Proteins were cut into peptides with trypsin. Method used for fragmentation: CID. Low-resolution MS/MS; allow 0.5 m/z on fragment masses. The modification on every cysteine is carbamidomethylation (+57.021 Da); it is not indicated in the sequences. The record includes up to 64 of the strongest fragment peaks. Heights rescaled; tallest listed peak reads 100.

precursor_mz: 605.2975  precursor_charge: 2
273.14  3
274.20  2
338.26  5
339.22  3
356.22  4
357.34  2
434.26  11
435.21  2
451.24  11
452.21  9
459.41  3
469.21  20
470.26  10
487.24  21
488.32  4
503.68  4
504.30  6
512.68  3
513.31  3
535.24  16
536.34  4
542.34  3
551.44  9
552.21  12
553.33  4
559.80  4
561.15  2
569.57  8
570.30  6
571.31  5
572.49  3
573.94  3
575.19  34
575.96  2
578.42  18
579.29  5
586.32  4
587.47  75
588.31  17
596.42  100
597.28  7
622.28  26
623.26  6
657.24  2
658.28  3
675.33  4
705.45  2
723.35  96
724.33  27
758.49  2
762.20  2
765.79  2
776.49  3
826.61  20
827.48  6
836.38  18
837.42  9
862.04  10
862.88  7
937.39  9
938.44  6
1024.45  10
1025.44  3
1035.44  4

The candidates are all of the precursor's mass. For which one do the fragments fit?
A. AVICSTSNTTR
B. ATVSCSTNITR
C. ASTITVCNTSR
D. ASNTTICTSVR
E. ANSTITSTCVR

Answer: E
Ion types: b and y; matched: 3 for A, 4 for B, 3 for C, 9 for D and 17 for E.

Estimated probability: 99%
Peak assignments:
m/z 273.14: b3
m/z 274.20: y2
m/z 356.22: b4-H2O
m/z 434.26: y3
m/z 435.21: y3+i
m/z 469.21: b5-H2O or y8²⁺
m/z 487.24: b5
m/z 488.32: b5+i
m/z 535.24: y4
m/z 536.34: y4+i
m/z 570.30: b6-H2O
m/z 588.31: b6
m/z 596.42: precursor-H2O²⁺
m/z 622.28: y5
m/z 623.26: y5+i
m/z 657.24: b7-H2O
m/z 658.28: b7-NH3
m/z 675.33: b7
m/z 723.35: y6
m/z 724.33: y6+i
m/z 776.49: b8
m/z 836.38: y7
m/z 837.42: y7+i
m/z 937.39: y8
m/z 938.44: y8+i
m/z 1024.45: y9
m/z 1025.44: y9+i
m/z 1035.44: b10